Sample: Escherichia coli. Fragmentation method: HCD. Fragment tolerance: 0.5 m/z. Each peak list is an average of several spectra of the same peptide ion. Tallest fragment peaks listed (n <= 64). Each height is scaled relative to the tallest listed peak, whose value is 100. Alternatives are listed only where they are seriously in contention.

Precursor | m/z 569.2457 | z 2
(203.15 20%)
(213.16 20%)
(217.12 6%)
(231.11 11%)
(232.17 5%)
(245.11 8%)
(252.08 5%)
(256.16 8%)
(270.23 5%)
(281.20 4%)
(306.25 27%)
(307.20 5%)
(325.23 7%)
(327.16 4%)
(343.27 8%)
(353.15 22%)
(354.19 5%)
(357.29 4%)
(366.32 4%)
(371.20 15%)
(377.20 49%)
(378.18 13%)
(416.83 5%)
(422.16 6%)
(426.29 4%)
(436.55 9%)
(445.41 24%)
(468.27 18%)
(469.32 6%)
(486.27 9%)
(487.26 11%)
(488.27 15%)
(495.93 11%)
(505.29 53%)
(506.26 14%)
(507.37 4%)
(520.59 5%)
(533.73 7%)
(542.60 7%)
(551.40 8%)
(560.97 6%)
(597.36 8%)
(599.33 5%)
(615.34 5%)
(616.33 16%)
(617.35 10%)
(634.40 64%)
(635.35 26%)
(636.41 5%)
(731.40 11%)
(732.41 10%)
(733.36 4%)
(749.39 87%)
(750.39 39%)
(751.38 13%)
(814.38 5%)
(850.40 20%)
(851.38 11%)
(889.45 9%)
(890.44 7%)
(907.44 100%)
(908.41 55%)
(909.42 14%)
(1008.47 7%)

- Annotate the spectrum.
  * 203.15 = a2
* 213.16 = b2-H2O
* 231.11 = b2
* 270.23 = b3-H2O
* 306.25 = y2
* 371.20 = b4-H2O
* 377.20 = y3
* 378.18 = y3 M+1
* 445.41 = y8-H2O²⁺
* 486.27 = b5-H2O
* 487.26 = y4-H2O
* 488.27 = y4-NH3
* 495.93 = y9-H2O²⁺
* 505.29 = y4
* 506.26 = y4 M+1
* 615.34 = b6-H2O
* 616.33 = y5-H2O
* 634.40 = y5
* 635.35 = y5 M+1
* 731.40 = y6-H2O
* 749.39 = y6
* 750.39 = y6 M+1
* 814.38 = b8-H2O
* 850.40 = y7
* 851.38 = y7 M+1
* 889.45 = y8-H2O
* 907.44 = y8
* 908.41 = y8 M+1
* 1008.47 = y9

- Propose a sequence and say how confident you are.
  ETGTDEQAMR
Match confidence: high, 99%

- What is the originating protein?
  Selenocysteine-specific elongation factor (selB, P14081), residues 515 to 524.